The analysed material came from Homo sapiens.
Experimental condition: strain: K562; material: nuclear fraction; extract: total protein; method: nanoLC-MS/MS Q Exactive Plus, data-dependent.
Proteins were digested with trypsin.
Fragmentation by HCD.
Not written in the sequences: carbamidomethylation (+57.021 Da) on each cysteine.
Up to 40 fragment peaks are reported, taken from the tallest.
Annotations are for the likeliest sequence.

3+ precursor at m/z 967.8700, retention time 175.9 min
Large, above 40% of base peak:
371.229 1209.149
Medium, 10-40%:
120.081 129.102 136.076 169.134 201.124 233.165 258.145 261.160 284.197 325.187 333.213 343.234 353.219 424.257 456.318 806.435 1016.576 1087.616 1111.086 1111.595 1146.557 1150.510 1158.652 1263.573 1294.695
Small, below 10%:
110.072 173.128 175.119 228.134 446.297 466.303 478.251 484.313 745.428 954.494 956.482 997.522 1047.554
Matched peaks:
| m/z | ion |
|---|---|
| 1209.149 | y23++ |
| 371.229 | b4 |
| 353.219 | b4-H2O |
| 1111.595 | y21++ isotope |
| 129.102 | y1-H2O |
| 456.318 | a5 |
| 136.076 | imm Y |
| 1111.086 | y21++ |
| 343.234 | a4 |
| 201.124 | b2 |
| 258.145 | internal SLG |
| 424.257 | internal PVGAV |
| 325.187 | internal PVGA |
| 284.197 | internal LGL |
| 333.213 | y3 |
| 997.522 | y18++ |
| 484.313 | b5 |
| 228.134 | internal IN |
| 173.128 | a2 |
| 466.303 | b5-H2O |
| 446.297 | y4 |
Match: ISLGLPVGAVINCADNTGAKNLYIISVK at M+1 (90%)
Theoretical neutral mass: 2899.5841 Da; Explained intensity: 60%; Protein match: Large ribosomal subunit protein uL14 (RPL23, P62829); Species: Homo sapiens; Stretches of unproven order: I1-S2, L3-G4, P6-V7, G8-V10, I11-I24, S26-K28